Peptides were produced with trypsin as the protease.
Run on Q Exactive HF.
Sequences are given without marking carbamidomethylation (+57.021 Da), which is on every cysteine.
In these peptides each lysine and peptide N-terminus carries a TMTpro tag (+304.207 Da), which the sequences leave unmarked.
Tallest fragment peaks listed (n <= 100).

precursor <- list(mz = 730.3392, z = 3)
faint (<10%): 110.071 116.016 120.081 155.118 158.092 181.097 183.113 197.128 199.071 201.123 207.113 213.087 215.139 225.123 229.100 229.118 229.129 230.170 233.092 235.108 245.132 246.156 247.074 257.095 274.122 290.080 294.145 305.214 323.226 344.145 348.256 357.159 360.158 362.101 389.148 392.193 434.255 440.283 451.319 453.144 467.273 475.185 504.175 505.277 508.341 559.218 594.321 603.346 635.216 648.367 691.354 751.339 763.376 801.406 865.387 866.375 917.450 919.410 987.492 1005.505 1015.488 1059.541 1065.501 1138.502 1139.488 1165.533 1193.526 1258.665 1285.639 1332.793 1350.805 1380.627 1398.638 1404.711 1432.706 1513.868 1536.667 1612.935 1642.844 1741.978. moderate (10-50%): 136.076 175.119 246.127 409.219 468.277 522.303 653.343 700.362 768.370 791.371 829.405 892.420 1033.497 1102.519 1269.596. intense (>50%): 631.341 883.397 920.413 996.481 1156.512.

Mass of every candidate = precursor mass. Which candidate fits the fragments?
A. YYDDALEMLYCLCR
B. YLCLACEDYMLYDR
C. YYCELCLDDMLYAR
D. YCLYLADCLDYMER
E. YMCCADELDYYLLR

Candidate C, YYCELCLDDMLYAR. b and y ions that find a matching peak: 3 for A, 2 for B, 18 for C, 2 for D and 2 for E.

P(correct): 0.99
Ion assignments: 175.119 (y1), 246.156 (y2), 409.219 (y3), 522.303 (y4), 653.343 (y5), 768.370 (y6), 883.397 (y7), 996.481 (y8), 1156.512 (y9), 1269.596 (y10), 1398.638 (y11), 468.277 (b1), 631.341 (b2), 791.371 (b3), 920.413 (b4), 1033.497 (b5), 1193.526 (b6), 1536.667 (b9), 158.092 (y1-NH3), 229.129 (y2-NH3), 392.193 (y3-NH3), 505.277 (y4-NH3), 751.339 (y6-NH3), 865.387 (y7-H2O), 866.375 (y7-NH3), 1138.502 (y9-H2O), 1139.488 (y9-NH3), 1380.627 (y11-H2O), 1015.488 (b5-H2O), 440.283 (a1), 603.346 (a2), 763.376 (a3), 892.420 (a4), 1005.505 (a5), 1165.533 (a6), 201.123 (int. LD-CO), 207.113 (int. YA-CO), 229.118 (int. LD), 235.108 (int. YA), 245.132 (int. ML), 246.127 (int. LC-CO), 247.074 (int. DM), 274.122 (int. LC), 290.080 (int. CE), 344.145 (int. LDD), 360.158 (int. DML), 362.101 (int. DDM), 389.148 (int. CLD), 453.144 (int. YCE), 475.185 (int. LDDM), 504.175 (int. CLDD), 136.076 (imm(Y)), 305.214 (cleaved tag)